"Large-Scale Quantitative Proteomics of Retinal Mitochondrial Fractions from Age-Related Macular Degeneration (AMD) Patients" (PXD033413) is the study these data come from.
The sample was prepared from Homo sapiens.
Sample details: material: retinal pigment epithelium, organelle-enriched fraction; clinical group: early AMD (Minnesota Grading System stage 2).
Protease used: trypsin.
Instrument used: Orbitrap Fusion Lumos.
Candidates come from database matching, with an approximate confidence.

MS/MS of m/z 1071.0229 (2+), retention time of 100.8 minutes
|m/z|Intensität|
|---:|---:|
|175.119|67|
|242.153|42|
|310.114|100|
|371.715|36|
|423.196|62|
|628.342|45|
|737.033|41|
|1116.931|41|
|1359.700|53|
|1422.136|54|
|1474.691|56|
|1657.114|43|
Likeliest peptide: DGHLLMDGGYINNLPADVAR
P(correct): 90%
PTMs: none
Precursor error: -2.7 ppm
Share of listed intensity explained: 51%
Cleavages seen: 5 of 19
Species: Homo sapiens
Precursor neutral mass: 2140.031 Da
Order taken from the database: D1-H3, L5-D7, G8-L14, P15-A19
Explained peaks:
y1 +R	175.12
y6	628.34
y13	1359.70
b3 +DGH	310.11
b4 +L	423.20